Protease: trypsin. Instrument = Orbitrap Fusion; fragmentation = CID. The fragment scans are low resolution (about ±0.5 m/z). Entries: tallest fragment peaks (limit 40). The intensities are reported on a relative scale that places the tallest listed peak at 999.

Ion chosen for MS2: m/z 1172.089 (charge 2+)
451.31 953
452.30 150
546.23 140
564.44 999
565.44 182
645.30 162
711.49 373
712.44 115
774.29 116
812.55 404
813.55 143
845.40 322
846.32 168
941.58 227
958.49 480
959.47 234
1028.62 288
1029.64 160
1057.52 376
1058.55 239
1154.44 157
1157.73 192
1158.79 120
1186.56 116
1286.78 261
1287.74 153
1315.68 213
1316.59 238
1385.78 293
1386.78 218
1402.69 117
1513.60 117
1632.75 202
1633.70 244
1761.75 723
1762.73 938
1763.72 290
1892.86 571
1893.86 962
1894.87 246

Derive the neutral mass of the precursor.
Result 2342.163 Da; calc: (m/z − 1.00728) × 2.

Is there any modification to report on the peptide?
Yes, modified as follows: acetylation on the N-terminus and a TMTpro tag on K18.

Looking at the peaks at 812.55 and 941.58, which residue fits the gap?
With a residue mass of 129.04, glutamate (E) matches the gap of 129.03.

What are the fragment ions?
mz,ion
451.31,y1+ +K[+304.2071]
564.44,y2+ +I
711.49,y3+ +F
812.55,y4+ +T
941.58,y5+ +E
1028.62,y6+ +S
1157.73,y7+ +E
1286.78,y8+ +E
1385.78,y9+ +V
546.23,b5+
645.30,b6+ +V
774.29,b7+ +E
845.40,b8+ +A
958.49,b9+ +I
1057.52,b10+ +V
1186.56,b11+ +E
1315.68,b12+ +E
1402.69,b13+ +S
1632.75,b15+ +ET
1892.86,b17+ +FI
1513.60,b14-H2O+
1761.75,b16-H2O+
452.30,y1+ isotope
565.44,y2+ isotope
712.44,y3+ isotope
813.55,y4+ isotope
846.32,b8+ isotope
959.47,b9+ isotope
1029.64,y6+ isotope
1058.55,b10+ isotope
1158.79,y7+ isotope
1287.74,y8+ isotope
1386.78,y9+ isotope
1633.70,b15+ isotope

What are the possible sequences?
- [+42.0106]-MEGDAVEAIVEESETFIK[+304.2071], 0.99

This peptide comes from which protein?
Transcriptional repressor CTCF (CTCF, P49711), residues 1 to 18.

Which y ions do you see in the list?
y1, y2, y3, y4, y5, y6, y7, y8 and y9.

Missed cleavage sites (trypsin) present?
None.